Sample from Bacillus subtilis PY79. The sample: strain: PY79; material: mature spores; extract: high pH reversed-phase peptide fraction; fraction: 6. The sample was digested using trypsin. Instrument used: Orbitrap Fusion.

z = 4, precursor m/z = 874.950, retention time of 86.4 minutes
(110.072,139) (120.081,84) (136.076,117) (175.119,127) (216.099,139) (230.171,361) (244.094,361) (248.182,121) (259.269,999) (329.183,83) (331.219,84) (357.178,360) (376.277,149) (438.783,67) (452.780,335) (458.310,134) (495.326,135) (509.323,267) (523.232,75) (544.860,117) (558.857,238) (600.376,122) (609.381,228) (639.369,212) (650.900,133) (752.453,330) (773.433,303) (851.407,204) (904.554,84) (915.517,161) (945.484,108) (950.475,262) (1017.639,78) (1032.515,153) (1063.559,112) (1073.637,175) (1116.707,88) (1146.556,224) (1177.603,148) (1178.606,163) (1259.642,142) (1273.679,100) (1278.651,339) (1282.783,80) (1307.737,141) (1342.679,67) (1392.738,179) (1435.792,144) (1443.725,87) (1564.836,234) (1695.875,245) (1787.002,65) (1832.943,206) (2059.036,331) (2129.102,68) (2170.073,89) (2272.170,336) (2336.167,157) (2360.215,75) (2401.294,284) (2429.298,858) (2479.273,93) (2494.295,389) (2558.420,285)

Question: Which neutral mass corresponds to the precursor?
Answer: Subtract 1.00728 from the m/z and multiply the result by 4: 3495.771 Da.

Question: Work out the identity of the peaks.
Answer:
376.28  y1
1073.64  y7
1307.74  y9
1435.79  y10
1564.84  y11
1695.88  y12
1832.94  y13
2059.04  y15
331.22  b1
639.37  b4
752.45  b5
915.52  b6
2170.07  y16-17
110.07  immonium H
120.08  immonium F
136.08  immonium Y
230.17  whole tag

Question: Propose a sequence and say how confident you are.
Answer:
- [TMT6plex]-TPPNLYM[Oxidation]TFQPEHMEQFSPMEALRK[TMT6plex]	90%

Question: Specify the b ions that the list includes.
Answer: b1, b4, b5 and b6.

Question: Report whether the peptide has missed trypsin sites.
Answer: Yes: after R24 (1 in all).